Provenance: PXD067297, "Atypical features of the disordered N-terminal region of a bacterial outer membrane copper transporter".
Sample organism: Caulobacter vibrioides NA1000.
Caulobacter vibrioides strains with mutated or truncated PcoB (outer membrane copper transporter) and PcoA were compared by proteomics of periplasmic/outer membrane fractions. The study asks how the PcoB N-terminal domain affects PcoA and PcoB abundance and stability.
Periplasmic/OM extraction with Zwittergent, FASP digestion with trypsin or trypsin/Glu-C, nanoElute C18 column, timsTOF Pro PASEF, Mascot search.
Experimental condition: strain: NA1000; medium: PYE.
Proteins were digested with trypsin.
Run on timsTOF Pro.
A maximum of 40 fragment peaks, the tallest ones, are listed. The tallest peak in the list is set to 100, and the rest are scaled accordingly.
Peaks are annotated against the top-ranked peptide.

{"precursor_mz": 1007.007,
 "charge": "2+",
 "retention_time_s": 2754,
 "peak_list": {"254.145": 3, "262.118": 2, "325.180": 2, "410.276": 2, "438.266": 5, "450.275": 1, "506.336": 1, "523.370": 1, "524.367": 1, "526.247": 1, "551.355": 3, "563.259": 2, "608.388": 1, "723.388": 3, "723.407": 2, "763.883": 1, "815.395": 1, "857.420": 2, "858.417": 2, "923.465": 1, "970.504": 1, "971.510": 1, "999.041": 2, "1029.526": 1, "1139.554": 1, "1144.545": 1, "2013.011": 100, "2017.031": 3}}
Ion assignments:
ion	m/z
y7	857.420
b5	438.266
b6 +L	551.355
b7 +G	608.388
b8 +D	723.407
y10-H2O++	563.259
b12-NH3	1139.554
a5	410.276
p	2013.011
Interpretation: APGVLLGDFNATPYSATYR - 90%
Calculated mass: 2012.0003 Da; Intensity explained: 79%; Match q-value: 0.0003; Protein: Endonuclease/exonuclease/phosphatase family protein (CCNA_00557, A0A0H3C408); Observed mass: 2011.999 Da; Order not shown by the fragments: A1-L5, F9-T12, P13-R19